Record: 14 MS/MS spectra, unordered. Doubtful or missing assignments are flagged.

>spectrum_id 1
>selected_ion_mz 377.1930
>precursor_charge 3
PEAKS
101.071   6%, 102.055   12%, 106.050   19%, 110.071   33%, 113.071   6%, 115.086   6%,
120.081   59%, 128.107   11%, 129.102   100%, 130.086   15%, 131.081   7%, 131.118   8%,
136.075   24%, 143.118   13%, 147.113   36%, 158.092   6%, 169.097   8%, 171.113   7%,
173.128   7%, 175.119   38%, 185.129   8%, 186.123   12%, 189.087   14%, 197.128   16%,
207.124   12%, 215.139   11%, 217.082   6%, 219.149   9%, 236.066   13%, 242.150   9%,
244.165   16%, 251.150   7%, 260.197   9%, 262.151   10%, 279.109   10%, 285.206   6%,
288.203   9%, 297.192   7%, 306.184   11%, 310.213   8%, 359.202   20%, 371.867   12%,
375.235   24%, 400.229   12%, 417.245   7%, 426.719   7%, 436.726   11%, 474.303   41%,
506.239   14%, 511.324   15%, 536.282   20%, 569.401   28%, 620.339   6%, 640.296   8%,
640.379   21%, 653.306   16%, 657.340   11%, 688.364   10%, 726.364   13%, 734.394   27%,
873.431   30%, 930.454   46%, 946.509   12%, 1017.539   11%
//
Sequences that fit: unidentified

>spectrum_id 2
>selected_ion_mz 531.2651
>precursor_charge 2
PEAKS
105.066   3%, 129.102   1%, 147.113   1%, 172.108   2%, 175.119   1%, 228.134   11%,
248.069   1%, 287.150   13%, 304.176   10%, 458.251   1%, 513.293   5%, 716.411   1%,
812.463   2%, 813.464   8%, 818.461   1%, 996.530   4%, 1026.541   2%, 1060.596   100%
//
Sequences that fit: unassigned

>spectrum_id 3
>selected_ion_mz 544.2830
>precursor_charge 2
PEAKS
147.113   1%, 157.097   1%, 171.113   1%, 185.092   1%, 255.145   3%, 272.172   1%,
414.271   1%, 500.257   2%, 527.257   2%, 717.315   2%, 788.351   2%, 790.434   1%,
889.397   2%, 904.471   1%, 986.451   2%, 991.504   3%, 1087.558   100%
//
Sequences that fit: unassigned

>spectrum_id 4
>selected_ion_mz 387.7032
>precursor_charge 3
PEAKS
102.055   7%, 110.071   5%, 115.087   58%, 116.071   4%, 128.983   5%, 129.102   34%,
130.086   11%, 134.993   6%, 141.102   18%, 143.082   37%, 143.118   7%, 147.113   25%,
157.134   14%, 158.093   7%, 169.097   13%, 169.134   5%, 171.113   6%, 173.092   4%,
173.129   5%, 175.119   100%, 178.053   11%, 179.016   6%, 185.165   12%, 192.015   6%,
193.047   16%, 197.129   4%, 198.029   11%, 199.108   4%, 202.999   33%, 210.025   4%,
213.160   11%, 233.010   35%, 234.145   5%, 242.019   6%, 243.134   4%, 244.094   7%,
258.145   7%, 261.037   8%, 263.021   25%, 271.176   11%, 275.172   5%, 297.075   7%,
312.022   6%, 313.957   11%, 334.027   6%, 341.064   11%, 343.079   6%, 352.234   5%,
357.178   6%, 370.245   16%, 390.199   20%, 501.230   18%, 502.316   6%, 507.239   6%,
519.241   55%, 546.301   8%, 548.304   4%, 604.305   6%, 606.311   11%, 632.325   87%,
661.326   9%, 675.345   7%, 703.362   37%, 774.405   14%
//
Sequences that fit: not identified

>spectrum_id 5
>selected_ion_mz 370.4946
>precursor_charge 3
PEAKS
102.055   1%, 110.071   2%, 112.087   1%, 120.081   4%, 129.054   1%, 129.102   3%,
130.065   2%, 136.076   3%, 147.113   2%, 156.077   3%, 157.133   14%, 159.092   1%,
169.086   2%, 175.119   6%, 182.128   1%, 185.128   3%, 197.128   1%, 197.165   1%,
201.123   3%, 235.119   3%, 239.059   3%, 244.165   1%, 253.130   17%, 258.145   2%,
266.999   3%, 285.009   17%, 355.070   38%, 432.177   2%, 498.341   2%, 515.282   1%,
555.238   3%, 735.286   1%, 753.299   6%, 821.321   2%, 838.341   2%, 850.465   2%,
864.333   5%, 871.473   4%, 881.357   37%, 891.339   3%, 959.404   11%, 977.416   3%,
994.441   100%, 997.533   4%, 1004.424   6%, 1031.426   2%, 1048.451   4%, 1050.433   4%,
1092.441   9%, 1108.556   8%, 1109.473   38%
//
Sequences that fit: unassigned

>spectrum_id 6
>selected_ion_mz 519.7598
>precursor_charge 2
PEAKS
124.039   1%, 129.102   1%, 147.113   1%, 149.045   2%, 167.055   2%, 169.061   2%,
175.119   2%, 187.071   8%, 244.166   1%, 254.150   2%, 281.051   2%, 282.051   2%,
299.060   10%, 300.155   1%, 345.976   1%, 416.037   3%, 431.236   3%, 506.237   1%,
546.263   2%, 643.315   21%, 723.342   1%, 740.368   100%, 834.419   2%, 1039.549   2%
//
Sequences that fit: none found

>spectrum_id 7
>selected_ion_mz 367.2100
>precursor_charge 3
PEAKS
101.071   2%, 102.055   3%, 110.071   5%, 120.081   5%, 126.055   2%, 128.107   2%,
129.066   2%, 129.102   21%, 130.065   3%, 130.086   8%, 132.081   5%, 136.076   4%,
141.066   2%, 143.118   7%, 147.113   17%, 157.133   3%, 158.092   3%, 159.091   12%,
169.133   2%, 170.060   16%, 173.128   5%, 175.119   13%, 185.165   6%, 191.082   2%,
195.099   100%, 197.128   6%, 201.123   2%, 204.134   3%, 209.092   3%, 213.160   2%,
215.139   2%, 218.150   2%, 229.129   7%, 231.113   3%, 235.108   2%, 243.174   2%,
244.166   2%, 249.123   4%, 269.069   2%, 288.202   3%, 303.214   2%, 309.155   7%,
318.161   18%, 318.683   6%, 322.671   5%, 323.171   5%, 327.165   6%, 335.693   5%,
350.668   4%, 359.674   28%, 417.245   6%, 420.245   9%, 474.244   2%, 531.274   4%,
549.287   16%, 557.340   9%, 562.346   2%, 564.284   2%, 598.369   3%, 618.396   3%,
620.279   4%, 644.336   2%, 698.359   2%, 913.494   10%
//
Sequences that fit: unidentified

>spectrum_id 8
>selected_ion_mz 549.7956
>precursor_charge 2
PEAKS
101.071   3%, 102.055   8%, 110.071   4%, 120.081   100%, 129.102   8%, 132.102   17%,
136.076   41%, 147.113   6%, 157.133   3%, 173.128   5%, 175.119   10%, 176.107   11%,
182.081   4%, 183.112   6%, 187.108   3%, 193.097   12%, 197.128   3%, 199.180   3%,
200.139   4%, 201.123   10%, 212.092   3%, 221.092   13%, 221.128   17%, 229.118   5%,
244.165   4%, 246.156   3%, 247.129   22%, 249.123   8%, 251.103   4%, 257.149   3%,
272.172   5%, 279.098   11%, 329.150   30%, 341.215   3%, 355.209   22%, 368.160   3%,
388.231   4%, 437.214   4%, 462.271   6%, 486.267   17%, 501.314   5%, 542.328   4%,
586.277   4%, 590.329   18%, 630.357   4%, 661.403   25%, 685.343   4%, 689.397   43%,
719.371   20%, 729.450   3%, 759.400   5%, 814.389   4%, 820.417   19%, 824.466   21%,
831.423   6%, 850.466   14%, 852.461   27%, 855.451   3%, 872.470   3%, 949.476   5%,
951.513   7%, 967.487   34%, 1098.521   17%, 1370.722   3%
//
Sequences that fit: no reliable match

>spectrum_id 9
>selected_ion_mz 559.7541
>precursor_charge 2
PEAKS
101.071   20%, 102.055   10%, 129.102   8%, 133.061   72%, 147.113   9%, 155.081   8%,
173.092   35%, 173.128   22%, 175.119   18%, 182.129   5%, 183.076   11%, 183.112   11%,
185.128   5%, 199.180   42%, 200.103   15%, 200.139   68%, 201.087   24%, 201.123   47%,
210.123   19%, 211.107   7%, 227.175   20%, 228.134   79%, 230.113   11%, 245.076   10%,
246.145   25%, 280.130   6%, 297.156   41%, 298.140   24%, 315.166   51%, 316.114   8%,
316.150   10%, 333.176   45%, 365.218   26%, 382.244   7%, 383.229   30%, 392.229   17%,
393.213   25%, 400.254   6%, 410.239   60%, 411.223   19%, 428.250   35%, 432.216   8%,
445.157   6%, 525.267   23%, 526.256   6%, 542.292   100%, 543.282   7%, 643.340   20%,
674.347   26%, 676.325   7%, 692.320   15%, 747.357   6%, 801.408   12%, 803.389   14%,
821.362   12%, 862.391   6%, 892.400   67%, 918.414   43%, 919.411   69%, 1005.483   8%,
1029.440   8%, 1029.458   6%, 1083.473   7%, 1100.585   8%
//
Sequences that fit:
  AEDEIEQER: 0.65
Interpreted peaks: 101.07 [Q immonium], 102.06 [E immonium], 173.09 [a2], 175.12 [y1], 183.08 [b2-H2O], 201.09 [b2], 316.11 [b3], 432.22 [y3], 445.16 [b4], 674.35 [y5], 803.39 [y6], 918.41 [y7], 1029.44 [y8-H2O]

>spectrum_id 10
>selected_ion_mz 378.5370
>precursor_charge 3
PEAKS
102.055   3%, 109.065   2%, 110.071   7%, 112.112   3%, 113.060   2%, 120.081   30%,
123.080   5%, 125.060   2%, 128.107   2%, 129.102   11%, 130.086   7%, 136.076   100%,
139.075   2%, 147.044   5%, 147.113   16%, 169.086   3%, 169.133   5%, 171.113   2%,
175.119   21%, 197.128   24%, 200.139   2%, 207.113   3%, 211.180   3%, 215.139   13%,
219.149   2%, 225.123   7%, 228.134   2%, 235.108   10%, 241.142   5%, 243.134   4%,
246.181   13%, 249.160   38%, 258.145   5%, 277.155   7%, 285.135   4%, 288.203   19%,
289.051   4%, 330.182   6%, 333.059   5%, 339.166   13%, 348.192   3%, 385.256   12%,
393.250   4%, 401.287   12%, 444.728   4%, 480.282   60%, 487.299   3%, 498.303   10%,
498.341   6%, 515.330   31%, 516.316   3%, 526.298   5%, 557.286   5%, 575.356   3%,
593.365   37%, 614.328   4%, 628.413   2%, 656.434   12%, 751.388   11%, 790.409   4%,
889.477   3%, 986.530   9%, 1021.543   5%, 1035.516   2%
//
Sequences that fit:
  FPVEIHYTK: 0.55
Interpreted peaks: 102.06 [E immonium], 110.07 [H immonium], 120.08 [F immonium], 129.10 [y1-H2O], 130.09 [y1-NH3], 136.08 [Y immonium], 147.11 [y1], 790.41 [y6], 889.48 [y7], 986.53 [y8]

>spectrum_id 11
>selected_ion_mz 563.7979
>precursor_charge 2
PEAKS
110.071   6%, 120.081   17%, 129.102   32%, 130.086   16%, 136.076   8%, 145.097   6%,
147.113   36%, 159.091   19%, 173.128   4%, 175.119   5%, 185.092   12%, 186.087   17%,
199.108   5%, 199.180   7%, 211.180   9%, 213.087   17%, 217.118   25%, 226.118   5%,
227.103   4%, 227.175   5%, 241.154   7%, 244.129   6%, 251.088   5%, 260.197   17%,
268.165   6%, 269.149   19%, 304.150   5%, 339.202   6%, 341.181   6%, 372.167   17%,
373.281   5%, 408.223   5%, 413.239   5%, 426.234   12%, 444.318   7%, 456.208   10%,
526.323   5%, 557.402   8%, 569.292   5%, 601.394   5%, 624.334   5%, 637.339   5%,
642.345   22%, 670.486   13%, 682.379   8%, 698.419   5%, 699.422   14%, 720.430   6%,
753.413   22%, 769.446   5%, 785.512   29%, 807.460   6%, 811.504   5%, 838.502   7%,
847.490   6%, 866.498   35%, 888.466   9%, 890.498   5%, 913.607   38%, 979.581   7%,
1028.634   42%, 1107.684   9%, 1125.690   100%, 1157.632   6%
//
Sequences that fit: unidentified

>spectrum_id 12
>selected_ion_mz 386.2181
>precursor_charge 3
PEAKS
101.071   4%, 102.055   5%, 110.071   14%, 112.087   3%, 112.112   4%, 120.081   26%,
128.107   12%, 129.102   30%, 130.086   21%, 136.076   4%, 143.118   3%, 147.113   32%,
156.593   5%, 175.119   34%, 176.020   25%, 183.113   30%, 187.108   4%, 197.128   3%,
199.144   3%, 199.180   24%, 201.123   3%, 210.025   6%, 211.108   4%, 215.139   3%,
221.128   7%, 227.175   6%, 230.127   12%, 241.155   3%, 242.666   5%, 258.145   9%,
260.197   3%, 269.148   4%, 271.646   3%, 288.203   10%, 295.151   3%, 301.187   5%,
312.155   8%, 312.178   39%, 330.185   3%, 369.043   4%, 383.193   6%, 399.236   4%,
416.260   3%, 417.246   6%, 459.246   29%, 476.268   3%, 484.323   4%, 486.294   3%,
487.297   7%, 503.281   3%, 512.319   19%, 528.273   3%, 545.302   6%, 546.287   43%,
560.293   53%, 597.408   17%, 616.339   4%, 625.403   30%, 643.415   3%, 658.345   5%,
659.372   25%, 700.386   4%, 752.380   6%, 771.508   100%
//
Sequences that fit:
  EIRLWFHR: 0.55
Interpreted peaks: 102.06 [a1], 110.07 [H immonium], 112.09 [R-NH3 immonium], 120.08 [F immonium], 156.59 [y2++], 175.12 [y1], 215.14 [a2], 230.13 [y3++], 295.15 [y2-NH3], 312.18 [y2], 399.24 [b3], 459.25 [y3], 484.32 [a4], 512.32 [b4]

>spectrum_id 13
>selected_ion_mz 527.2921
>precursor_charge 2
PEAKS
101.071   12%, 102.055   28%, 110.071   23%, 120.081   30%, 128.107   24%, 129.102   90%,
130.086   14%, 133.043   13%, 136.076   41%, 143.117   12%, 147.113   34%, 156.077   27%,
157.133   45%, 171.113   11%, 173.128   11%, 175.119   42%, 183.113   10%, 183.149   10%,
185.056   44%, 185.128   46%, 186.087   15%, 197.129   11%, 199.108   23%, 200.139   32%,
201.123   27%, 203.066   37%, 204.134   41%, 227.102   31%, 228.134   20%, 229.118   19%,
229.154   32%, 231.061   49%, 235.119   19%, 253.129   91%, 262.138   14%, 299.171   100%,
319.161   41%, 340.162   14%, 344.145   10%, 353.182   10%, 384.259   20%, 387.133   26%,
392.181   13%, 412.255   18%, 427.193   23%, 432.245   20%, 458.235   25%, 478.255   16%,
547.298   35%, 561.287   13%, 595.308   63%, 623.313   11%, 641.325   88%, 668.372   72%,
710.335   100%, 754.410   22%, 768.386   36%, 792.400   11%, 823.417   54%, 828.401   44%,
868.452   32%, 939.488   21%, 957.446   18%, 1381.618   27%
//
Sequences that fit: not identified

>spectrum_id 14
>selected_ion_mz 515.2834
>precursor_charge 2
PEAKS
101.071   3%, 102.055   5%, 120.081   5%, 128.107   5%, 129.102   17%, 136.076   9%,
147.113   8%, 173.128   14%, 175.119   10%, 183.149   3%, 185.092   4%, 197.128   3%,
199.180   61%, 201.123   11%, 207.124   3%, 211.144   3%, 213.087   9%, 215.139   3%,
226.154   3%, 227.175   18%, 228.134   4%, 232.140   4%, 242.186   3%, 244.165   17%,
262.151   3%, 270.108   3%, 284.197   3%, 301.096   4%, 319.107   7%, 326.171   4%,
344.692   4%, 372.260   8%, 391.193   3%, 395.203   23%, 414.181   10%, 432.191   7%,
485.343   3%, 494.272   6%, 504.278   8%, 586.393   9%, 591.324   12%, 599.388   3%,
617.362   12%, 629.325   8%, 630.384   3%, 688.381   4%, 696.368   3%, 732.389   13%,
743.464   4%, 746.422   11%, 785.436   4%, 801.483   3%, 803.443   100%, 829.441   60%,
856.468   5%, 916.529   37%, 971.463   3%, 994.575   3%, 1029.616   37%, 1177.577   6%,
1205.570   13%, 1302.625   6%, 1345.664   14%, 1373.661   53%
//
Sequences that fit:
  VTPDIIESR: 0.98
Mass error: +2.0 ppm
Bonds covered: 7 of 8
Residues whose order the peaks leave open: V1-T2
Interpreted peaks: 102.06 [E immonium], 173.13 [a2], 175.12 [y1], 201.12 [b2], 262.15 [y2], 391.19 [y3], 504.28 [y4], 617.36 [y5], 732.39 [y6], 829.44 [y7]

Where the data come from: The sample is from Nicotiana benthamiana. Formaldehyde-fixed leaves; FANS then FAPS of CoilinA-GFP particles, ultracentrifugation; or TurboID biotin labelling with streptavidin enrichment. SDS-PAGE in-gel digestion, C18 StageTips; nanoLC-MS/MS on Exploris 480 (top20 HCD) or Q Exactive HF (top7). Enzymatic digestion was performed using trypsin. Note that fragments of known charge are reported as if singly charged.